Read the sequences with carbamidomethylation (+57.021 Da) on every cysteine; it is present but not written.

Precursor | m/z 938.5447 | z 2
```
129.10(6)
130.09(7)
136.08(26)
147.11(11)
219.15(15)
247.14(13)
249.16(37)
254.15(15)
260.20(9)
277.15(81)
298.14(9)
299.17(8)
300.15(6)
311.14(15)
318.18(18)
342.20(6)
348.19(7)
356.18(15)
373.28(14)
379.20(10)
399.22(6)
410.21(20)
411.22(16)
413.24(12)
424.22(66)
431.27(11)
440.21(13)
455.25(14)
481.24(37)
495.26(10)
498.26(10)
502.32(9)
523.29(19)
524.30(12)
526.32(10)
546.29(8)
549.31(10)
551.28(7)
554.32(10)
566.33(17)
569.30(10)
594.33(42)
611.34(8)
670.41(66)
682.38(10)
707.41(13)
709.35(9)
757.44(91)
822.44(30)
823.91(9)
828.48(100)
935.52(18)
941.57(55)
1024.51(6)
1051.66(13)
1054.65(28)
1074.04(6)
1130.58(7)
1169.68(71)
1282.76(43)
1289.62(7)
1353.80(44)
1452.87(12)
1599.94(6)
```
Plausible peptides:
  IYFVAIDLLASPAELLK [99%]
Share of listed intensity explained: 83% | Backbone bonds with an ion: 14 of 16 | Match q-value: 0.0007
Annotation: 828.48 (y(8)); 757.44 (y(7)); 277.15 (b(2)); 1169.68 (y(11)); 670.41 (y(6)); 424.22 (b(3)); 941.57 (y(9)); 1353.80 (y(13)); 1282.76 (y(12)); 594.33 (b(5)); 249.16 (a(2)); 481.24 (internal-YFVA); 822.44 (b(7)); 1054.65 (y(10)); 136.08 (imm. Y); 410.21 (internal-YFV); 523.29 (b(4)); 935.52 (b(8)); 318.18 (internal-FVA); 566.33 (a(5)); 411.22 (internal-PAEL); 311.14 (internal-YF); 219.15 (internal-FV-CO); 373.28 (y(3)); 707.41 (b(6)); 247.14 (internal-FV); 1452.87 (y(14)); 413.24 (internal-AIDL); 524.30 (internal-PAELL); 431.27 (internal-FVAI); 147.11 (y(1)); 298.14 (internal-PAE); 260.20 (y(2)); 502.32 (y(4)); 130.09 (y(1)-NH3); 1599.94 (y(15)); 300.15 (internal-AID); 399.22 (internal-VAID); 129.10 (y(1)-H2O); 342.20 (internal-IDL)

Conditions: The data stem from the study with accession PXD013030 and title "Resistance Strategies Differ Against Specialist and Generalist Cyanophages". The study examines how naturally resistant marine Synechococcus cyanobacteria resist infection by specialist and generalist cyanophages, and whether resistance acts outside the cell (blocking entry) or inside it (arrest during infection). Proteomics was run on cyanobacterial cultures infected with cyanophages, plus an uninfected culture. The sample: organism: Synechococcus; treatment: cyanophage infection. Digestion protease: trypsin. Fragmentation was carried out by HCD, with Q Exactive as the instrument.